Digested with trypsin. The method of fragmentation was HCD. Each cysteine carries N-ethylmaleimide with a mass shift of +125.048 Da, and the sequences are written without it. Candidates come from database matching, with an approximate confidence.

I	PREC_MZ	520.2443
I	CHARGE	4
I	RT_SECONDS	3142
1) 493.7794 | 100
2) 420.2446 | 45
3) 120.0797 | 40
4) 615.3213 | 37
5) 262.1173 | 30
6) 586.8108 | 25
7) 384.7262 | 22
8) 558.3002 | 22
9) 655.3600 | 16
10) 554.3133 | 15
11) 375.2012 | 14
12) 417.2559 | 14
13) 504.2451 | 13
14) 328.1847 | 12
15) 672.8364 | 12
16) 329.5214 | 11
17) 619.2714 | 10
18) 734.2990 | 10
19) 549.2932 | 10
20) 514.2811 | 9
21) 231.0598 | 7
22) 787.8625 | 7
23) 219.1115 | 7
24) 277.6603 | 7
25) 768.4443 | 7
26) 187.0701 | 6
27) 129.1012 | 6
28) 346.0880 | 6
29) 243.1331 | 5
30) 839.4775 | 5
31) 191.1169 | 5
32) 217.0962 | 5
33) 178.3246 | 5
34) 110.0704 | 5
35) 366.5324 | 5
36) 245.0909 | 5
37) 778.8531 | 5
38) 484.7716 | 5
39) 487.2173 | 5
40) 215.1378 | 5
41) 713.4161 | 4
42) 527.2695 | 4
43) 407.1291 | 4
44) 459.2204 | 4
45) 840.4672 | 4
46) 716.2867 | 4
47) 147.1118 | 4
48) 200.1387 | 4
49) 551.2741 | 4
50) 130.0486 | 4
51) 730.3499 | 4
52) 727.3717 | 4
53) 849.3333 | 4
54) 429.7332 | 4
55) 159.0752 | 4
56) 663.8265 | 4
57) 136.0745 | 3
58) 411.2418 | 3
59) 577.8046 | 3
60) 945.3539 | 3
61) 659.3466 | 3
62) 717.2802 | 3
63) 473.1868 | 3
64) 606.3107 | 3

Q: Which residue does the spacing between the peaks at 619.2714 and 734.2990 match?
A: Here the gap is 115.0276, a match for aspartate (D) with its residue mass of 115.0269.

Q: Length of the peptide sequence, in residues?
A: 19 residues long.

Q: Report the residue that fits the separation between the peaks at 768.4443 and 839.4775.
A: The residue mass of alanine (A) is 71.0371, which matches the gap of 71.0332.

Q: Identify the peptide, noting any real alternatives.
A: FNLEDDDGGEFALTHGGRK (almost certain)

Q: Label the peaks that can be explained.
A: {"immonium H": 110.07, "immonium F": 120.08, "y1-H2O": 129.10, "y1": 147.11, "internal-GE-CO": 159.08, "internal-GE": 187.07, "internal-FA-CO": 191.12, "internal-LT": 215.14, "internal-FA": 219.11, "internal-DD": 231.06, "internal-LE": 243.13, "b2-NH3": 245.09, "b2": 262.12, "y5 2+": 277.66, "y6 2+": 328.18, "y9 3+": 329.52, "internal-DDD": 346.09, "b3": 375.20, "y7 2+": 384.73, "y8-H2O 2+": 411.24, "y4": 417.26, "y8 2+": 420.24, "internal-LEDD": 473.19, "y9-H2O 2+": 484.77, "b4-NH3": 487.22, "y9 2+": 493.78, "b4": 504.25, "y10-H2O 2+": 549.29, "y5": 554.31, "y10 2+": 558.30, "y11-H2O 2+": 577.80, "y11 2+": 586.81, "y12-H2O 2+": 606.31, "y12 2+": 615.32, "b5": 619.27, "y6": 655.36, "y13-H2O 2+": 663.83, "y13 2+": 672.84, "b6-H2O": 716.29, "y14 2+": 730.35, "b6": 734.30, "y7": 768.44, "y15-H2O 2+": 778.85, "y15 2+": 787.86, "y8": 839.48, "b7": 849.33, "b9-H2O": 945.35}

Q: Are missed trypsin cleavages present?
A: No cut occurred after R18, so the count is 1.